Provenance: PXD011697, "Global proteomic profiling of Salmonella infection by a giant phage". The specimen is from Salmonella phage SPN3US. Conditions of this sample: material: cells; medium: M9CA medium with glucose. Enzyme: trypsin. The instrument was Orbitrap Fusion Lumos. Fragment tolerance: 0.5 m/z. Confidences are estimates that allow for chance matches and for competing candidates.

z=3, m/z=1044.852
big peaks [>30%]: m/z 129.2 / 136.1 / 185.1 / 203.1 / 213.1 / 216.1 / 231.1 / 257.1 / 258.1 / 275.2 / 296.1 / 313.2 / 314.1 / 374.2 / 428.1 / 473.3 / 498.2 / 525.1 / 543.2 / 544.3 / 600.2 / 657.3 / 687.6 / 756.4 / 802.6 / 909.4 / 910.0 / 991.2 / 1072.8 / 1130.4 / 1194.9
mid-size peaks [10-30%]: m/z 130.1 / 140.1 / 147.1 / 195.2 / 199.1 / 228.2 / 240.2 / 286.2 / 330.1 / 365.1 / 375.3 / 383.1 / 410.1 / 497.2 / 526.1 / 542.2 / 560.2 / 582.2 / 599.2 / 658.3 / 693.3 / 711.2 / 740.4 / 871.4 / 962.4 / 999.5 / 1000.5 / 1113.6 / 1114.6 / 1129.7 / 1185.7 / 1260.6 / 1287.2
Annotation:
y1 +K: 147.1
y2 +Q: 275.2
y3 +V: 374.2
y4 +V: 473.3
y5 +A: 544.3
y6 +L: 657.3
y7 +V: 756.4
y8 +D: 871.4
y9 +K: 999.5
y10 +N: 1113.6
y11 +F: 1260.6
y12^2+ +L: 687.6
y14^2+ +TE: 802.6
y16^2+ +TI: 910.0
y17^2+ +Y: 991.2
y18^2+ +Y: 1072.8
y19^2+ +D: 1130.4
y20^2+ +E: 1194.9
y22^2+ +GQ: 1287.2
b2 +ET: 231.1
b5 +TNN: 560.2
y2-H2O: 257.1
y20-H2O^2+: 1185.7
b3-H2O: 314.1
b4-H2O: 428.1
b5-H2O: 542.2
b5-NH3: 543.2
b6-H2O: 599.2
b6-NH3: 600.2
a2: 203.1
immonium Y: 136.1
y3 M+1: 375.3
y6 M+1: 658.3
y10 M+1: 1114.6
Proposed peptide: ETTNNGQEDYYTITELFNKDVLAVVQK
Reliability: 99%
Modified residues: none
Elemental formula: C138H214N34O49
Backbone bonds with an ion: 20 of 26
Precursor neutral mass: 3131.534 Da
Order not fixed by the main ion series: E1-T2, T3-N5, G6-Q7, T12-I13, T14-E15